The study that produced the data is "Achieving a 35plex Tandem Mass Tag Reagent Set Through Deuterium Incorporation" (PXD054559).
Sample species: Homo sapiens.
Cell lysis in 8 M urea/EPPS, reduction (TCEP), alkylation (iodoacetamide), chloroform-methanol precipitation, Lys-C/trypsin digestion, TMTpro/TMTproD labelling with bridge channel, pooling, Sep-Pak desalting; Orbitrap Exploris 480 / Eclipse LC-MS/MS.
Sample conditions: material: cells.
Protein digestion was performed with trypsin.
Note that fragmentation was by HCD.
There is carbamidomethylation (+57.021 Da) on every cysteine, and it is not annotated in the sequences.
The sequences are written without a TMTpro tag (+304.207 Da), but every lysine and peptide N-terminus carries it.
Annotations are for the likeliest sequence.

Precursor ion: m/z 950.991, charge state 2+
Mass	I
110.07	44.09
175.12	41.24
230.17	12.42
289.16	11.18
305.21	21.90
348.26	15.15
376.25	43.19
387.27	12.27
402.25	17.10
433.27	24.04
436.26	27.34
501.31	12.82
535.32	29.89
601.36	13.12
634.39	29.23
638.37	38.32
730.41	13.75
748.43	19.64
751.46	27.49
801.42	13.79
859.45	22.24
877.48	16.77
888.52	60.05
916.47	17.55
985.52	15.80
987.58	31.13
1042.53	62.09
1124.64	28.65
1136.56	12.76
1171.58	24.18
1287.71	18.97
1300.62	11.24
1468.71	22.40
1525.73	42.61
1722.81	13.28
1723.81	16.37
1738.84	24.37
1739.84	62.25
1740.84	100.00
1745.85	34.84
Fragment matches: 175.12 = y1+ +R | 387.27 = y3+ +VL | 801.42 = y7+ | 985.52 = y9+ +PS | 1042.53 = y10+ +G | 1171.58 = y11+ +E | 1300.62 = y12+ +E | 1468.71 = y14+ +PA | 1525.73 = y15+ +G | 376.25 = b1+ +A | 433.27 = b2+ +G | 601.36 = b4+ +PA | 730.41 = b5+ +E | 859.45 = b6+ +E | 916.47 = b7+ +G | 348.26 = a1+ | 305.21 = whole tag
Suggested sequence: AGPAEEGPSGPMEVLR
ID confidence: confident, 99%
Formula: C75[13C]7H134N20[15N]2O27S
Calculated mass: 1899.9685 Da
Protein: Protein FAM83H (FAM83H, Q6ZRV2)
Residues: 948-963
Protein's organism: Homo sapiens